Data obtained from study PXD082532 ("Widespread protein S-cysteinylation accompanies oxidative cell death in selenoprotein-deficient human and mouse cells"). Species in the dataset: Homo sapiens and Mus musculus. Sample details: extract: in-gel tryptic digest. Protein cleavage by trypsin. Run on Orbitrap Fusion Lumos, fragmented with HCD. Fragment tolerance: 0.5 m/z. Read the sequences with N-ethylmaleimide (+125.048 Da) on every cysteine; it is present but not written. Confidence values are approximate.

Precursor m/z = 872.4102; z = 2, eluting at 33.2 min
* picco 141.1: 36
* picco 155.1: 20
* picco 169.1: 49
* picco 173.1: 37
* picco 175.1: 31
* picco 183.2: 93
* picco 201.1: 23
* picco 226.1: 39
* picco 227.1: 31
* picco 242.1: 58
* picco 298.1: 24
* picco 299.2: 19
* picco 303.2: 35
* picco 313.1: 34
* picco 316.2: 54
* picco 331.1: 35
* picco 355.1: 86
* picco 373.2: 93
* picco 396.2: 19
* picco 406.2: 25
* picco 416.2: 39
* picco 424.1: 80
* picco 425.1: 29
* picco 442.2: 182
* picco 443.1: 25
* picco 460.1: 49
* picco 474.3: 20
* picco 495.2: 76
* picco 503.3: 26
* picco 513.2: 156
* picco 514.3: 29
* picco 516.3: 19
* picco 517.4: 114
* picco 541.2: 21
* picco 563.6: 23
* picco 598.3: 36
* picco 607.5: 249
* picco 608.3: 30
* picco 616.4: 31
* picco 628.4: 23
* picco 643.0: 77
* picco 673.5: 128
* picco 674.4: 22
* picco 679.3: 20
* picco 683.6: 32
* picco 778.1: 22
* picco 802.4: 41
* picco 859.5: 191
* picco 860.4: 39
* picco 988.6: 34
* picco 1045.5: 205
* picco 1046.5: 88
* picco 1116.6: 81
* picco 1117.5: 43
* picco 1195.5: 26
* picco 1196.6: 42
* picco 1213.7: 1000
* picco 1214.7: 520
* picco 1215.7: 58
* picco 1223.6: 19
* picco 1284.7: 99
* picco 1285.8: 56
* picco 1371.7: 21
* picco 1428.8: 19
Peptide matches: {"(+42.01)-SADGSAPAGEGEGVTLQR": 0.80}
Observed mass: 1742.806 Da
Ions assigned: 173.1 a(2), 175.1 y(1), 183.2 b(2)-H2O, 201.1 b(2), 298.1 b(3)-H2O, 303.2 y(2), 316.2 b(3), 355.1 b(4)-H2O, 373.2 b(4), 416.2 y(3), 442.2 b(5)-H2O, 443.1 b(5)-H2O+i, 460.1 b(5), 503.3 a(6), 513.2 b(6)-H2O, 514.3 b(6)-H2O+i, 517.4 y(4), 607.5 y(12)^2, 616.4 y(5), 628.4 b(7), 643.0 y(13)^2, 673.5 y(6), 674.4 y(6)+i, 802.4 y(7), 859.5 y(8), 860.4 y(8)+i, 988.6 y(9), 1045.5 y(10), 1046.5 y(10)+i, 1116.6 y(11), 1117.5 y(11)+i, 1196.6 y(12)-NH3, 1213.7 y(12), 1214.7 y(12)+i, 1284.7 y(13), 1285.8 y(13)+i, 1371.7 y(14), 1428.8 y(15)